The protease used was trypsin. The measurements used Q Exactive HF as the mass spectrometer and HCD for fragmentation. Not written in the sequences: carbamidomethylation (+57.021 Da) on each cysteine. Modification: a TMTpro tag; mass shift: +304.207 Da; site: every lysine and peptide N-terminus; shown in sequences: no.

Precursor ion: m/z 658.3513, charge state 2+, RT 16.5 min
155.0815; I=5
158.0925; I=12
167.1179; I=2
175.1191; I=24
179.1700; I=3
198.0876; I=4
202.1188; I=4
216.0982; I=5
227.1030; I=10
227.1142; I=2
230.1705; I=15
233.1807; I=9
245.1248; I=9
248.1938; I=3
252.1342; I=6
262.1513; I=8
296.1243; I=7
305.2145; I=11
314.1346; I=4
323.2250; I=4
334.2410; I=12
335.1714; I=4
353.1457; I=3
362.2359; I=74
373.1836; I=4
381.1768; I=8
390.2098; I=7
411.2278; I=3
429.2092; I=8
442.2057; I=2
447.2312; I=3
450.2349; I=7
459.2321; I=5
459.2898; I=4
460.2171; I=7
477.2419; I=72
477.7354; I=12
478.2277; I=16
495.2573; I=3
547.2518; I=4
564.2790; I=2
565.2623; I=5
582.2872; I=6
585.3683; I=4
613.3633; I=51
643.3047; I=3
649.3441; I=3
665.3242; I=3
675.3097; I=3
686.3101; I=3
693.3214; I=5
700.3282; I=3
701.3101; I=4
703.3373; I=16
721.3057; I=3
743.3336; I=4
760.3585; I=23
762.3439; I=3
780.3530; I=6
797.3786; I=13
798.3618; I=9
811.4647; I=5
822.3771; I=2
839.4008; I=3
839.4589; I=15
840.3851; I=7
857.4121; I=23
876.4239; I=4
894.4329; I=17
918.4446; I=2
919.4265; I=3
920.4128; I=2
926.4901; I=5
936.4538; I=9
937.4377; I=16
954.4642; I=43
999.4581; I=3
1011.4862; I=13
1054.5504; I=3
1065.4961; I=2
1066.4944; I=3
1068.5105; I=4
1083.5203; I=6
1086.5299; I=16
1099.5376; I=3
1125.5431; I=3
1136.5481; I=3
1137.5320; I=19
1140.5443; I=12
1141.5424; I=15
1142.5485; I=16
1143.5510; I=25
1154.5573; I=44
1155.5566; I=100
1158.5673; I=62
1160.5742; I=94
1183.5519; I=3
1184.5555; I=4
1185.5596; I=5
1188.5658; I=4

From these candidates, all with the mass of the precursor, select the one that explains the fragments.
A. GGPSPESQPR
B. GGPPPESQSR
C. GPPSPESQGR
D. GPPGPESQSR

D, which is GPPGPESQSR.

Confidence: 0.99
Fragment ions: 175.1191 y1 +R, 262.1513 y2 +S, 390.2098 y3 +Q, 477.2419 y4 +S, 703.3373 y6 +PE, 760.3585 y7 +G, 857.4121 y8 +P, 429.2092 y8++, 954.4642 y9 +P, 477.7354 y9++, 362.2359 b1 +G, 459.2898 b2 +P, 613.3633 b4 +PG, 839.4589 b6 +PE, 926.4901 b7 +S, 1054.5504 b8 +Q, 158.0925 y1-NH3, 245.1248 y2-NH3, 373.1836 y3-NH3, 459.2321 y4-H2O, 460.2171 y4-NH3, 686.3101 y6-NH3, 743.3336 y7-NH3, 839.4008 y8-H2O, 840.3851 y8-NH3, 936.4538 y9-H2O, 937.4377 y9-NH3, 334.2410 a1, 585.3683 a4, 811.4647 a6, 649.3441 precursor-H2O++, 155.0815 internal-PG, 198.0876 internal-SQ-H2O, 216.0982 internal-SQ, 227.1030 internal-PE, 252.1342 internal-PPG, 296.1243 internal-PES-H2O, 314.1346 internal-PES, 381.1768 internal-PGPE, 478.2277 internal-PPGPE, 565.2623 internal-PPGPES, 305.2145 cleaved tag